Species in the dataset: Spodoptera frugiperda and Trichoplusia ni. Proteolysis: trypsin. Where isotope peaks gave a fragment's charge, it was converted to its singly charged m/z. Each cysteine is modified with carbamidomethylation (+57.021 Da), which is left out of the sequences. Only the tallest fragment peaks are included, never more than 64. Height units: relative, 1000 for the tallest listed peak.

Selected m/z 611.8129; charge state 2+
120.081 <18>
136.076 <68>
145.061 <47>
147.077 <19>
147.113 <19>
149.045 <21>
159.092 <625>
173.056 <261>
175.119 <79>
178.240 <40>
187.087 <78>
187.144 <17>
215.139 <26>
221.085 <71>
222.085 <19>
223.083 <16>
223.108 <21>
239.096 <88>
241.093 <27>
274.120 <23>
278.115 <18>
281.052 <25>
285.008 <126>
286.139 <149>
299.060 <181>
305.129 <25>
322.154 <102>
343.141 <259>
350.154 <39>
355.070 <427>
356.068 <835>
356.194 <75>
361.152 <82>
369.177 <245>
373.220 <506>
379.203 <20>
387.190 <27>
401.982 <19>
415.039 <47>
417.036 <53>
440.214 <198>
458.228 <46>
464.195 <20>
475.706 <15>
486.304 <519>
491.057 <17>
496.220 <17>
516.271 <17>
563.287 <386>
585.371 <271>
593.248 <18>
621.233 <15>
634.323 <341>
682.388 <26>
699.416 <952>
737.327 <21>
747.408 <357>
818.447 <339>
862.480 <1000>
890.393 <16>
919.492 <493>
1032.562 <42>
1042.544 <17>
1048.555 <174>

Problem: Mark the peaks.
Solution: 862.480 -> y7 | 699.416 -> y6 | 159.092 -> imm(W) | 486.304 -> y4 | 373.220 -> y3 | 585.371 -> y5 | 343.141 -> b3-H2O | 1048.555 -> y8 | 361.152 -> b3 | 175.119 -> y1 | 356.194 -> y3-NH3 | 136.076 -> imm(Y) | 682.388 -> y6-NH3 | 274.120 -> int(SW) | 737.327 -> b6 | 464.195 -> int(WYN) | 147.077 -> a2 | 278.115 -> int(YN) | 516.271 -> y8-NH3(2+) | 621.233 -> b5-NH3

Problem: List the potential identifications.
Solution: SSWYNVLPTR
Probability: 99%
Could also be: none close

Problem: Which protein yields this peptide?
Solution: Uncharacterized protein LOC113491835 (LOC113491835, A0A7E5V940, Trichoplusia ni), residues 596 to 605.

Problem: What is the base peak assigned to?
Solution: m/z 862.480 is due to y7, that is, the last 7 residues (YNVLPTR), charge 1+.